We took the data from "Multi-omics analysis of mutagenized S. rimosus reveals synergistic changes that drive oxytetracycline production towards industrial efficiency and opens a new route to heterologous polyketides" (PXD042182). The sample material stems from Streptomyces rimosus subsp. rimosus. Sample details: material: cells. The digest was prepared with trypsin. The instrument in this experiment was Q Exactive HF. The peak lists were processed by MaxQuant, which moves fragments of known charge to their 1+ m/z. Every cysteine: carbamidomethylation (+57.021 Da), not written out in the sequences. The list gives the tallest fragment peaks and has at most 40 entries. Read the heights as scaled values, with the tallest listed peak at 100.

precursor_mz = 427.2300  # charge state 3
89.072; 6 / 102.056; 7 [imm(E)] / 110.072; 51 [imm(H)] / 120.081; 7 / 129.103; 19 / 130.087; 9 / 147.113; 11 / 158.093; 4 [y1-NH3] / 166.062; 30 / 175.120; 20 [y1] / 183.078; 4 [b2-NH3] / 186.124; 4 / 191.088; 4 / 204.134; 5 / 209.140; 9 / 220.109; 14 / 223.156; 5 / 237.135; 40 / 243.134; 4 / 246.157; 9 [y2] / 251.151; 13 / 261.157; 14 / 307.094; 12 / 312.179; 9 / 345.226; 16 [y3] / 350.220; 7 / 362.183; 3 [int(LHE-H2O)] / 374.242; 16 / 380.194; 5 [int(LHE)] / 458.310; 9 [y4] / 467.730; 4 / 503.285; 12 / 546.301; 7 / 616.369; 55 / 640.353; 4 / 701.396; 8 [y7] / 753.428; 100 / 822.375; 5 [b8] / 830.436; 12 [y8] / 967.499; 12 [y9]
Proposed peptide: AQLHEGGELVAR
Confidence: 0.99
Bonds covered: 7 of 11
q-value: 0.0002
Species: Streptomyces rimosus
Precursor neutral mass: 1278.668 Da
Residues the ladder does not order: A1-L3, G6-E8